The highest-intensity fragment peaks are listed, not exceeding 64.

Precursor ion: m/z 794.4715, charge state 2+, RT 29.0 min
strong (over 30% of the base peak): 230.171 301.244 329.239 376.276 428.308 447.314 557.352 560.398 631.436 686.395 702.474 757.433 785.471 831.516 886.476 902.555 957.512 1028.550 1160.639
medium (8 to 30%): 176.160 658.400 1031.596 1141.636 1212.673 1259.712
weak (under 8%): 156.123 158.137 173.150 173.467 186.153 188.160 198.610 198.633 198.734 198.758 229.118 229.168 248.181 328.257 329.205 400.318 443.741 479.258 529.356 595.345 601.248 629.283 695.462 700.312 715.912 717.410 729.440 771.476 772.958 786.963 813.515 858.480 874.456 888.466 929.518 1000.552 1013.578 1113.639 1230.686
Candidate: [TMT6plex]-VVEEAEAALAK[TMT6plex]
P(correct): 99%
Chemical formula: C65[13C]8H124N14[15N]2O22 | Theoretical neutral mass: 1586.9285 Da | Share of listed intensity explained: 93% | Bond coverage: 10 of 10 | Source protein: protein disulfide-isomerase (CHLRE_01g033550v5, A8HQT1) | Protein positions: 177-187 | Protein's organism: Chlamydomonas reinhardtii | Neutral mass: 1586.928 Da
Peak labels: 229.118 -> internal VE, 230.171 -> intact tag, 301.244 -> a1, 329.239 -> b1, 376.276 -> y1, 400.318 -> a2, 428.308 -> b2, 447.314 -> y2, 529.356 -> a3, 557.352 -> b3, 560.398 -> y3, 631.436 -> y4, 658.400 -> a4, 686.395 -> b4, 702.474 -> y5, 729.440 -> a5, 757.433 -> b5, 785.471 -> p-H2O++, 831.516 -> y6, 858.480 -> a6, 886.476 -> b6, 902.555 -> y7, 929.518 -> a7, 957.512 -> b7, 1000.552 -> a8, 1013.578 -> y8-H2O, 1028.550 -> b8, 1031.596 -> y8, 1113.639 -> a9, 1141.636 -> b9, 1160.639 -> y9, 1212.673 -> b10, 1259.712 -> y10

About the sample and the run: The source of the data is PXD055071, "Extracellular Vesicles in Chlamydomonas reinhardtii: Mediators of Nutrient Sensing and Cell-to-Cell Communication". The sample under study is from Chlamydomonas reinhardtii. The study examines extracellular vesicles released by the green microalga Chlamydomonas reinhardtii at different growth stages and under nitrogen depletion. EV proteomes were compared across logarithmic growth, nitrogen depletion and plateau (stationary) stage cultures, each in triplicate. Conditions of this sample: material: extracellular vesicles from culture medium. Proteins were proteolysed with trypsin. Mass spectrometer: Orbitrap Fusion. Fragmentation method: HCD.